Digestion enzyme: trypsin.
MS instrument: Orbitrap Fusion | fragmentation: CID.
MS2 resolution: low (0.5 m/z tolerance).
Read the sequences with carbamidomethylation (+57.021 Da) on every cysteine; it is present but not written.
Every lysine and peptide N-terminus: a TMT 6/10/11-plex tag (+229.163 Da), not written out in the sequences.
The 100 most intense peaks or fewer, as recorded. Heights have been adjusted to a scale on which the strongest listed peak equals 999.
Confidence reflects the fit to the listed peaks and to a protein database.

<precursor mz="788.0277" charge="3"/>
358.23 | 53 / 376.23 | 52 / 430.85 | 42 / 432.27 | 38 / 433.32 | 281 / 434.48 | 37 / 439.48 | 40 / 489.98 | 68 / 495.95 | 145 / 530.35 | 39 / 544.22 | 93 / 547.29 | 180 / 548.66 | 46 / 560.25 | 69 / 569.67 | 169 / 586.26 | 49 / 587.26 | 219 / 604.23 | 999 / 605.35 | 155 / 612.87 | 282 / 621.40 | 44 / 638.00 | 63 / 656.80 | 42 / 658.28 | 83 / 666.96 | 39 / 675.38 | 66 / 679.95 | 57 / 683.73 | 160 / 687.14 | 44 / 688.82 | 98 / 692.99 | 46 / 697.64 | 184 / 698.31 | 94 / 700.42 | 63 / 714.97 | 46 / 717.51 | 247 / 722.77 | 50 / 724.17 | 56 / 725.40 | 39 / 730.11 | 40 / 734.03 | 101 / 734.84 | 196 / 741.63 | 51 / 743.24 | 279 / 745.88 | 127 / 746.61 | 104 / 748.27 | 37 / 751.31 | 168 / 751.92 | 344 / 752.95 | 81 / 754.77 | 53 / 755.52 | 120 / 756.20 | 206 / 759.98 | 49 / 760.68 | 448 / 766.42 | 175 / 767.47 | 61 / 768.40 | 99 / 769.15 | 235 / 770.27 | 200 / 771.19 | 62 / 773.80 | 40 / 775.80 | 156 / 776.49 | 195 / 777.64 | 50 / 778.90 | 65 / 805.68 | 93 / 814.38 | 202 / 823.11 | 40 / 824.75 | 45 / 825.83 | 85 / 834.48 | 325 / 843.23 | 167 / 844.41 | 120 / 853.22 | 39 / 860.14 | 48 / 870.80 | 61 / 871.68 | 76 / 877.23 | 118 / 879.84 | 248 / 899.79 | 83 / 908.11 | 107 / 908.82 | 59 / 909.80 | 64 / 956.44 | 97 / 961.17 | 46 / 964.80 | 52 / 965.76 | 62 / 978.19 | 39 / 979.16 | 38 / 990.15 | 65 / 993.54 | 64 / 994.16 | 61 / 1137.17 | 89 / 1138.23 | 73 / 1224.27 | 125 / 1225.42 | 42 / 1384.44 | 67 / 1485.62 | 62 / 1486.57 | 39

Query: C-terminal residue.
K, lysine.

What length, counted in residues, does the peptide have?
Residues: 17.

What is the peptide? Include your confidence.
1) QGENGQM[Oxidation]M[Oxidation]SCTCLGNGK (secure, 99%)

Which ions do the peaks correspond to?
y4: 604.23
y11(2+): 760.68
b9(2+): 612.87
y2: 433.32
b11(2+): 743.24
b13(2+): 879.84
y5: 717.51
y4-NH3: 587.26
b12-H2O(2+): 814.38
y3: 547.29
y8(2+) or b8(2+): 569.67
y11-H2O(2+): 751.31
b6: 843.23
b10-H2O(2+): 683.73
y4 13C: 605.35
y6: 877.23
b15-H2O(2+): 956.44
b5-NH3: 698.31
b3: 544.22
b4: 658.28
b10: 1384.44
y5-NH3: 700.42
b11: 1485.62
y1: 376.23
b11 13C: 1486.57
y2 13C: 434.48

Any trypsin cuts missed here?
Missed cleavages: none.

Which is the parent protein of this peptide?
Fibronectin (FN1, P02751), residues 2358 to 2374.

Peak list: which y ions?
y1, y2, y3, y4, y5, y6 and y11.

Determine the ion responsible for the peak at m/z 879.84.
The signal at m/z 879.84 corresponds to b13(2+), namely the first 13 residues (QGENGQMMSCTCL), charge 2+.